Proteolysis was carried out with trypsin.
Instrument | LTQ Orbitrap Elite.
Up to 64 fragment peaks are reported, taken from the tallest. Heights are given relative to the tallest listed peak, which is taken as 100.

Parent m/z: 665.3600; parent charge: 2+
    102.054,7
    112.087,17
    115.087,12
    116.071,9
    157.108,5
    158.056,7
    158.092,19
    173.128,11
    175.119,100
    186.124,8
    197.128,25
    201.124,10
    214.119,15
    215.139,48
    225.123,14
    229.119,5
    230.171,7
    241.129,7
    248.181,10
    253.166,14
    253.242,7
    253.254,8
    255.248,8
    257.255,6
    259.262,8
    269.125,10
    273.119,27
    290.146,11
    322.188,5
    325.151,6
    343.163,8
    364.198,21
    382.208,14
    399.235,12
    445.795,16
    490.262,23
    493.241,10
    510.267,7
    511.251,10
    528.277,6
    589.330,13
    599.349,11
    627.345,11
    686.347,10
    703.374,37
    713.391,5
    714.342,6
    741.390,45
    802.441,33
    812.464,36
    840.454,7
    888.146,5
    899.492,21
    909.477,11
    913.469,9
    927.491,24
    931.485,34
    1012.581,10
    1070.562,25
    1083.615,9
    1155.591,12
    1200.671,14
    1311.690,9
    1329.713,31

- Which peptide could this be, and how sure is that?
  {"ELREVNVSIDR": "almost certain, 99%"}

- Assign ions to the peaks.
  175.119 -> y1, 215.139 -> a2, 741.390 -> b6, 703.374 -> y6, 812.464 -> a7, 931.485 -> y8, 802.441 -> y7, 1329.713 -> prec, 273.119 -> y2-NH3, 1070.562 -> y9-NH3, 927.491 -> b8, 490.262 -> y4, 899.492 -> a8, 158.092 -> y1-NH3, 112.087 -> R-NH3 immonium, 214.119 -> internal-VN, 225.123 -> b2-H2O, 382.208 -> b3-NH3, 1200.671 -> y10, 589.330 -> y5, 1155.591 -> b10, 399.235 -> b3, 627.345 -> b5, 599.349 -> a5, 173.128 -> internal-SI-CO, 909.477 -> b8-H2O, 290.146 -> y2, 201.124 -> internal-SI, 511.251 -> b4-NH3, 686.347 -> y6-NH3, 913.469 -> y8-H2O, 186.124 -> internal-VN-CO, 343.163 -> internal-EVN, 840.454 -> b7, 510.267 -> b4-H2O, 102.054 -> a1, 528.277 -> b4, 325.151 -> internal-EVN-H2O, 713.391 -> a6, 157.108 -> y1-H2O, 229.119 -> internal-EV

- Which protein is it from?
  Vitellogenin (MGAL_10B083961, A0A8B6F3S5), residues 1868 to 1878.

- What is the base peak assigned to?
  mz=175.119; ion=y1; description=the last residue (R), charge 1+

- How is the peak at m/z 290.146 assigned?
  The m/z 290.146 peak is y2, meaning the last 2 residues (DR), charge 1+.

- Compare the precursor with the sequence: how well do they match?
  By calculation the m/z is 665.3597, which means an error of +0.5 ppm.